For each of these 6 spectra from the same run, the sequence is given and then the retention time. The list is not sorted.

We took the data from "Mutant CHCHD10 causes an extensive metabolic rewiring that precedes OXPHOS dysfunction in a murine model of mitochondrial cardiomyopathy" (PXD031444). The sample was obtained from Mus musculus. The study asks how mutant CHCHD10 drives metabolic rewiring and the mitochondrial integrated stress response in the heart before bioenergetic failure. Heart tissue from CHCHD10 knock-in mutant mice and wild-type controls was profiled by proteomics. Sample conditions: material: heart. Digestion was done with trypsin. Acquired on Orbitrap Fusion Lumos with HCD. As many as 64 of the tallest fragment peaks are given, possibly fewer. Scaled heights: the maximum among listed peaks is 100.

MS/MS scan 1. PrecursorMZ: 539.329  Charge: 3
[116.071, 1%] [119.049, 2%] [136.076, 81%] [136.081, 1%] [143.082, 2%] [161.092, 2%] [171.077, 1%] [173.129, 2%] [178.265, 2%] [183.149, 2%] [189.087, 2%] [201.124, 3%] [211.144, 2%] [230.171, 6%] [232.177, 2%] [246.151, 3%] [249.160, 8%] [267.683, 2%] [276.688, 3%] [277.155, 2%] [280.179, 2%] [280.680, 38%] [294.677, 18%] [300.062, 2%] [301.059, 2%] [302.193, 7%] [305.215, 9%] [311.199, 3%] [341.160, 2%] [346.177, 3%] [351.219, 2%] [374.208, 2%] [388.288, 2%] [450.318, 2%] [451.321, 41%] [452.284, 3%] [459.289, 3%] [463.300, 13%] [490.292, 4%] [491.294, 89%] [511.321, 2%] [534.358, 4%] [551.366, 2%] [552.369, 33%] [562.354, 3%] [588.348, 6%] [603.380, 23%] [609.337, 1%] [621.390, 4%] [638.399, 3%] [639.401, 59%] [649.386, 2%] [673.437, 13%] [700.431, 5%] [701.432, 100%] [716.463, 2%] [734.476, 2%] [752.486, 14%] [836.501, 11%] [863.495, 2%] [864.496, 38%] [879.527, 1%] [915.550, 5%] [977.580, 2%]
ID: [TMTpro]-WPLYLSTK[TMTpro]
Conf.: 0.99
Peak labels: 136.08: immonium Y, 161.09: ST-CO internal, 171.08: ST-H2O internal, 173.13: LS-CO internal, 183.15: PL-CO internal, 189.09: ST internal, 201.12: LS internal, 211.14: PL internal, 249.16: LY-CO internal, 267.68: y_2-H2O++, 276.69: y_2++, 277.16: LY internal, 305.22: tag ion, 311.20: y_3-H2O++, 374.21: PLY internal, 451.32: y_1, 463.30: a_1, 491.29: b_1, 534.36: y_2-H2O, 552.37: y_2, 588.35: b_2, 621.39: y_3-H2O, 639.40: y_3, 673.44: a_3, 701.43: b_3, 734.48: y_4-H2O, 752.49: y_4, 836.50: a_4, 864.50: b_4, 915.55: y_5, 977.58: b_5
Recorded at 81.7 min

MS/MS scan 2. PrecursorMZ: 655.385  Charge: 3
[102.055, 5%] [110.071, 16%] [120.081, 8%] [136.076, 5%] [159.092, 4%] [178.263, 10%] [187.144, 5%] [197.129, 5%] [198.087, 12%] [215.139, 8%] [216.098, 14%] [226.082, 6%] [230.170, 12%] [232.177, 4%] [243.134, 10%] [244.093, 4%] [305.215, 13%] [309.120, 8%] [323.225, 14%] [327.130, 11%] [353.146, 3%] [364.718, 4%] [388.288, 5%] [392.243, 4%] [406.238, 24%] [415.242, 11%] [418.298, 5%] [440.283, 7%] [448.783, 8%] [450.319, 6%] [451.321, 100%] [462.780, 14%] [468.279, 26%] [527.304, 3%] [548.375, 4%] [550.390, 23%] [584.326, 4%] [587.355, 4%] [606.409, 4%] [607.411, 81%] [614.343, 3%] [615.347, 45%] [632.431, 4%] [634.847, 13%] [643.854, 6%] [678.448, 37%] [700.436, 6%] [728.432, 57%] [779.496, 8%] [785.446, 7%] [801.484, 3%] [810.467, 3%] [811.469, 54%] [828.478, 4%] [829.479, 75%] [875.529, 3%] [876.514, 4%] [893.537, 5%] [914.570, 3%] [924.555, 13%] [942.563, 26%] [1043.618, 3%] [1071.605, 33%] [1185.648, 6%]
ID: [TMTpro]-YFLTLENTAGVK[TMTpro]
Conf.: 0.99
Peak labels: 102.06: immonium E, 120.08: immonium F, 136.08: immonium Y, 187.14: LT-CO internal, 197.13: LT-H2O internal, 198.09: NT-H2O internal, 215.14: LT internal, 216.10: NT internal, 226.08: EN-H2O internal, 243.13: LE internal, 244.09: EN internal, 305.22: tag ion, 440.28: a_1, 451.32: y_1, 468.28: b_1, 550.39: y_2, 587.36: a_2, 607.41: y_3, 615.35: b_2, 678.45: y_4, 700.44: a_3, 728.43: b_3, 779.50: y_5, 801.48: a_4, 811.47: b_4-H2O, 829.48: b_4, 875.53: y_6-H2O, 876.51: y_6-NH3, 893.54: y_6, 914.57: a_5, 924.56: b_5-H2O, 942.56: b_5, 1043.62: a_6, 1071.61: b_6, 1185.65: b_7
Recorded at 81.1 min

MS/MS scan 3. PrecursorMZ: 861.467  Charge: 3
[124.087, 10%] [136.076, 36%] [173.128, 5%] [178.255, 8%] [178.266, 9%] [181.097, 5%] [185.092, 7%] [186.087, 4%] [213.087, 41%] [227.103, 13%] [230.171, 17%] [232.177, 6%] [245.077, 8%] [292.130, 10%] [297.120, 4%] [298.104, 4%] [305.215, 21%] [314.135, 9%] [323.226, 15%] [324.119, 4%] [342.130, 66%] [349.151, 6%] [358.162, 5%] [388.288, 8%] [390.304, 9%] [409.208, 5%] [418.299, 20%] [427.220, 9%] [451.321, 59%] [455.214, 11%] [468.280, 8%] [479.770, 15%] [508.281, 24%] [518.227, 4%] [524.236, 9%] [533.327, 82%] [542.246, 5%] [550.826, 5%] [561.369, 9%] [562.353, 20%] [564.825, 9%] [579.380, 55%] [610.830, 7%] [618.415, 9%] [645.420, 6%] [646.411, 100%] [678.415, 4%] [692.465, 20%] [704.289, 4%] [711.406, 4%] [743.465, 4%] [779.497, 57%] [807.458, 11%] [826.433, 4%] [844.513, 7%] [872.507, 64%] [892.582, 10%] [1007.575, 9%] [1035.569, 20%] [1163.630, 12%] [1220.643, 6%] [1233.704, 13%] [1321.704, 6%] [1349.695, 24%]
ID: [TMTpro]-IDLPEYQGEPDEISIQK[TMTpro]
Conf.: 0.99
Peak labels: 136.08: immonium Y, 185.09: PD-CO internal, 186.09: QG internal, 213.09: PD internal, 227.10: PE internal, 245.08: DE internal, 292.13: YQ internal, 305.22: tag ion, 324.12: EPD-H2O internal, 342.13: EPD internal, 349.15: YQG internal, 358.16: DEI internal, 390.30: a_1, 418.30: b_1, 451.32: y_1, 455.21: DLPE internal, 518.23: PEYQ internal, 533.33: b_2, 542.25: PDEIS internal, 561.37: y_2-H2O, 562.35: y_2-NH3, 579.38: y_2, 618.42: a_3, 646.41: b_3, 692.47: y_3, 704.29: PEYQGE internal, 743.47: b_4, 779.50: y_4, 844.51: a_5, 872.51: b_5, 892.58: y_5, 1007.58: a_6, 1035.57: b_6, 1163.63: b_7, 1220.64: b_8, 1233.70: y_8, 1321.70: a_9, 1349.70: b_9
Recorded at 75.8 min

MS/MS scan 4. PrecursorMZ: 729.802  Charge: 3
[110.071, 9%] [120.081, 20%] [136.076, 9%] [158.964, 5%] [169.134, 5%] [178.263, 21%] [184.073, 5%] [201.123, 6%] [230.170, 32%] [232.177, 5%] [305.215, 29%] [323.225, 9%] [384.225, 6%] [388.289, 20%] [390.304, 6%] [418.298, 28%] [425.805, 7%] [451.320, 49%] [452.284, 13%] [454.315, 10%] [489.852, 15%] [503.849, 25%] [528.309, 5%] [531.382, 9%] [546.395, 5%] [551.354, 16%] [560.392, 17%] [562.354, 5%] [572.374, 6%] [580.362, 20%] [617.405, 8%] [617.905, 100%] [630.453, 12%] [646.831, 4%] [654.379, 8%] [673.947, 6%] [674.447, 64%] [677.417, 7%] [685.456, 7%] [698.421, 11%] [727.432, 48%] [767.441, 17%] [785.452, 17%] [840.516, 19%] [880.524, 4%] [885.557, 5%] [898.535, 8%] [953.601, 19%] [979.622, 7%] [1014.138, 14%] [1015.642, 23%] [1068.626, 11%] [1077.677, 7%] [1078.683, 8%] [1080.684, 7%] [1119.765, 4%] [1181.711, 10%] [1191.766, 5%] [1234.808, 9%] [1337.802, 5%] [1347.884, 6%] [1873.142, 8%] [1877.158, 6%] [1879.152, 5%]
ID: [TMTpro]-LK[TMTpro]GVIDLIFEK[TMTpro]
Conf.: 0.99
Peak labels: 120.08: immonium F, 305.22: tag ion, 390.30: a_1, 418.30: b_1, 425.81: b_2++, 451.32: y_1, 454.32: b_3++, 503.85: b_4++, 560.39: b_5++, 562.35: y_2-H2O, 580.36: y_2, 617.91: b_6++, 674.45: b_7++, 727.43: y_3, 840.52: y_4, 885.56: y_10++, 953.60: y_5, 1068.63: y_6, 1181.71: y_7, 1234.81: b_6, 1337.80: y_9, 1347.88: b_7
Recorded at 113.2 min

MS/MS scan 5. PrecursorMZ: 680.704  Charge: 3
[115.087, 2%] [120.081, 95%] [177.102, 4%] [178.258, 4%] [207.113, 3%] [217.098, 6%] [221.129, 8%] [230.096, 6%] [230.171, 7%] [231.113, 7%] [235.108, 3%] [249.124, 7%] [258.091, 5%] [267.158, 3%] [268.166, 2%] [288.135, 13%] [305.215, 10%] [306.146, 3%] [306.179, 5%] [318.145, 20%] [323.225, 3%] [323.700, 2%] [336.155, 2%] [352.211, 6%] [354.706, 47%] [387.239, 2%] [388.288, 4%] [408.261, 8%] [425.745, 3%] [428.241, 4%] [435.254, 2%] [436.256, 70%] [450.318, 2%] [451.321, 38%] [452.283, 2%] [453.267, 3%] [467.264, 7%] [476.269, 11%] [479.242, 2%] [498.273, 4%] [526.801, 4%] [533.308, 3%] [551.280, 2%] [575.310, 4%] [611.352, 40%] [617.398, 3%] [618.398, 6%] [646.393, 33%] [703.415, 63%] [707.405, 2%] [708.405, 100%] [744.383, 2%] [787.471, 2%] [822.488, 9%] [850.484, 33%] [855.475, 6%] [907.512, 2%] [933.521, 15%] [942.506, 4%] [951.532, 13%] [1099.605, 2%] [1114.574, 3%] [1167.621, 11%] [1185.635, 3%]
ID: [TMTpro]-MPLGFTFSFPC[Carbamidomethyl]K[TMTpro]
Conf.: 0.99
Peak labels: 120.08: immonium F, 207.11: FS-CO internal, 217.10: FS-H2O internal, 221.13: FT-CO internal, 230.10: PC[Carbamidomethyl]-CO internal, 231.11: FT-H2O internal, 235.11: FS internal, 249.12: FT internal, 258.09: PC[Carbamidomethyl] internal, 268.17: PLG internal, 288.14: GFT-H2O internal, 305.22: tag ion, 306.15: GFT internal, 306.18: y_2++, 318.15: TFS-H2O internal, 336.16: TFS internal, 354.71: y_3++, 408.26: a_1, 428.24: y_4++, 436.26: b_1, 451.32: y_1, 533.31: b_2, 611.35: y_2, 618.40: a_3, 646.39: b_3, 703.42: b_4, 708.41: y_3, 822.49: a_5, 850.48: b_5, 855.48: y_4, 933.52: b_6-H2O, 942.51: y_5, 951.53: b_6, 1167.62: b_8-H2O, 1185.64: b_8
Recorded at 103.1 min

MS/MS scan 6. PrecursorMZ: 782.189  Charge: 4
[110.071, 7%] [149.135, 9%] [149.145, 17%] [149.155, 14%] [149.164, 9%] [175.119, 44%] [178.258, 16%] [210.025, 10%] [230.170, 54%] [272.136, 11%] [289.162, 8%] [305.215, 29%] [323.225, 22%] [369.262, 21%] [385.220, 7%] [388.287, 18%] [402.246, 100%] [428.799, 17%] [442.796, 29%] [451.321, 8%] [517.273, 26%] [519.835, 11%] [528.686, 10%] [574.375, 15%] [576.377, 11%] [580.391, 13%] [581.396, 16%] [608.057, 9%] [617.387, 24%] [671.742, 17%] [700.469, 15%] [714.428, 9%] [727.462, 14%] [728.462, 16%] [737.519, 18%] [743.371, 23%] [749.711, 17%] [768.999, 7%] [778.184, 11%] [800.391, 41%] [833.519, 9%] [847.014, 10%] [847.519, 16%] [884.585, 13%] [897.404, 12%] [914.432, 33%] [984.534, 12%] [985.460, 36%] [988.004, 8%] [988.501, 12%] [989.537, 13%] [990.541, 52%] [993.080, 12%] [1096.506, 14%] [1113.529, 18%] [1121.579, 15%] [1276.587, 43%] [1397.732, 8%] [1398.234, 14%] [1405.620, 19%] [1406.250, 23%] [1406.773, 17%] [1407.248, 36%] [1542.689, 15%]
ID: [TMTpro]-K[TMTpro]FPGIK[TMTpro]HEYQANGPEDLNR
Conf.: 0.99
Peak labels: 110.07: immonium H, 175.12: y_1, 272.14: y_2-NH3, 289.16: y_2, 305.22: tag ion, 369.26: b_1++, 385.22: y_3-NH3, 402.25: y_3, 442.80: b_2++, 517.27: y_4, 519.84: b_4++, 528.69: b_6+++, 574.38: b_7+++, 576.38: b_5++, 617.39: b_8+++, 671.74: b_9+++, 700.47: PGIK[TMTpro] internal, 714.43: b_10+++, 737.52: b_1, 743.37: y_6, 800.39: y_7, 884.59: b_2, 897.40: y_8-NH3, 914.43: y_8, 985.46: y_9, 988.00: y_14++, 988.50: y_14++ isotope, 1096.51: y_10-NH3, 1113.53: y_10, 1121.58: y_17++, 1276.59: y_11, 1542.69: y_13
Recorded at 42.5 min